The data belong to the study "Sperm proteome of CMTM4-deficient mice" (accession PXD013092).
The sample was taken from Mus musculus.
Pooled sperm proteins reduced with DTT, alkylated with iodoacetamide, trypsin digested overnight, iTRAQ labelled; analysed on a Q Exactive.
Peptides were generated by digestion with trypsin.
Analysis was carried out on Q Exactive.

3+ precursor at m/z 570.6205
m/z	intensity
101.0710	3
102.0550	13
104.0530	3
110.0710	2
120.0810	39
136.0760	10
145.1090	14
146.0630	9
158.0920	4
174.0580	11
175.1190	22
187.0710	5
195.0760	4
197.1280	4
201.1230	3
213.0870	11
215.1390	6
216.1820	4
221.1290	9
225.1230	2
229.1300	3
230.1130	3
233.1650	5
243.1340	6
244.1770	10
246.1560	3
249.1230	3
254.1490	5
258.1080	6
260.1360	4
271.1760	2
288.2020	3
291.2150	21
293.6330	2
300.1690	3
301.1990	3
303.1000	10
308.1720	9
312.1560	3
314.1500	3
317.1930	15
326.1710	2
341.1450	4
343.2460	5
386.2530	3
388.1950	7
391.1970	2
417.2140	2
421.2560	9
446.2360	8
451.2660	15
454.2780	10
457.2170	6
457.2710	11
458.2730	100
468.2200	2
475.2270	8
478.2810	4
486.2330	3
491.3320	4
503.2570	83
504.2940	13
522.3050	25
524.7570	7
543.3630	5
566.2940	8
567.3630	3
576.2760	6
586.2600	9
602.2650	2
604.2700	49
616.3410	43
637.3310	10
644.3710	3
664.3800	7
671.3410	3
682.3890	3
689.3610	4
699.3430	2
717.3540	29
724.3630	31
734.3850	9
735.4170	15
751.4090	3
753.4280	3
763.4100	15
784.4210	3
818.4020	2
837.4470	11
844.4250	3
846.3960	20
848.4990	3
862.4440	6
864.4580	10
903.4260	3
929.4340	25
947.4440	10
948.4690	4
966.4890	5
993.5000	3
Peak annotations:
* 175.1190 = y1
* 246.1560 = y2
* 317.1930 = y3
* 446.2360 = y4
* 503.2570 = y5
* 616.3410 = y6
* 763.4100 = y7
* 864.4580 = y8
* 993.5000 = y9
* 260.1360 = b1
* 388.1950 = b2
* 475.2270 = b3
* 604.2700 = b4
* 717.3540 = b5
* 846.3960 = b6
* 947.4440 = b7
* 158.0920 = y1-17
* 229.1300 = y2-17
* 300.1690 = y3-17
* 486.2330 = y5-17
* 457.2170 = b3-18
* 586.2600 = b4-18
* 699.3430 = b5-18
* 929.4340 = b7-18
* 576.2760 = a4
* 689.3610 = a5
* 818.4020 = a6
* 187.0710 = internal GE
* 215.1390 = internal EL-28
* 221.1290 = internal TF-28
* 225.1230 = internal EL-18
* 243.1340 = internal EL
* 249.1230 = internal TF
* 258.1080 = internal GEA
* 101.0710 = imm(Q)
* 102.0550 = imm(E)
* 120.0810 = imm(F)
* 145.1090 = whole tag
Peptide: [iTRAQ4plex]-DQSELETFIGEAAR
Certainty: 99%
PTMs: an iTRAQ 4-plex tag on the N-terminus
Elemental formula: C70[13C]3H116N19[15N]O27
Theoretical neutral mass: 1708.8390 Da
Error: +0.4 ppm
Share of listed intensity explained: 50%
Order not shown by the fragments: none